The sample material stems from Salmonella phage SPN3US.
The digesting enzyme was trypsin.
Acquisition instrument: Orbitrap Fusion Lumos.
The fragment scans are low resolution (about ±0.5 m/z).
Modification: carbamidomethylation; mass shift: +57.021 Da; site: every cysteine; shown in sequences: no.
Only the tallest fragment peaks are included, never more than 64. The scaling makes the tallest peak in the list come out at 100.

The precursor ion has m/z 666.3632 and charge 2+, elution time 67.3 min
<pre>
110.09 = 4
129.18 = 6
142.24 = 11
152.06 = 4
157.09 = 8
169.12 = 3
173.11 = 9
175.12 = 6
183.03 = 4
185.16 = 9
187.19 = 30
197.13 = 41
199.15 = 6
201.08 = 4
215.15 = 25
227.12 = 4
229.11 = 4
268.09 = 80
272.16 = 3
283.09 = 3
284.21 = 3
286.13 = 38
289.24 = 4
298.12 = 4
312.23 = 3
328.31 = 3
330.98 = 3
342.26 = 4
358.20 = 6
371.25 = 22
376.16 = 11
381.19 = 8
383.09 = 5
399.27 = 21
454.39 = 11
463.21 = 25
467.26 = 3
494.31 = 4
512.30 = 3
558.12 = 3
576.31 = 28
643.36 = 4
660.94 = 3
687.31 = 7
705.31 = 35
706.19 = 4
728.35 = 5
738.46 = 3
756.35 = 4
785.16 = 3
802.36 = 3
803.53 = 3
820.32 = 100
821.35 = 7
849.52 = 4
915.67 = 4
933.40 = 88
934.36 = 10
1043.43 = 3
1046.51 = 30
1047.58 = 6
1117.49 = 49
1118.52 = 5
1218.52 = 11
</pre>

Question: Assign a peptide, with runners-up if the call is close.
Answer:
#1 ITALLDELSSNR (99%)

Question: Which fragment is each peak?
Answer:
- 175.12: y1 +R
- 289.24: y2 +N
- 376.16: y3 +S
- 463.21: y4 +S
- 576.31: y5 +L
- 705.31: y6 +E
- 820.32: y7 +D
- 933.40: y8 +L
- 467.26: y8^2
- 1046.51: y9 +L
- 1117.49: y10 +A
- 1218.52: y11 +T
- 215.15: b2 +IT
- 286.13: b3 +A
- 399.27: b4 +L
- 512.30: b5 +L
- 756.35: b7 +DE
- 1043.43: b10 +LSS
- 157.09: y1-H2O
- 272.16: y2-NH3
- 358.20: y3-H2O
- 687.31: y6-H2O
- 802.36: y7-H2O
- 197.13: b2-H2O
- 268.09: b3-H2O
- 381.19: b4-H2O
- 494.31: b5-H2O
- 738.46: b7-H2O
- 187.19: a2
- 371.25: a4
- 728.35: a7
- 706.19: y6 isotope
- 821.35: y7 isotope
- 934.36: y8 isotope
- 1047.58: y9 isotope
- 1118.52: y10 isotope

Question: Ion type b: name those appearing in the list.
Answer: b2, b3, b4, b5, b7 and b10.

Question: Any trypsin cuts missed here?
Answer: The peptide contains none.

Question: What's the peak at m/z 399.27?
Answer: m/z 399.27 represents b4, namely the first 4 residues (ITAL), charge 1+.

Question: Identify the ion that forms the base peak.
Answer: The identity of the m/z 820.32 peak is y7: the last 7 residues (DELSSNR), charge 1+.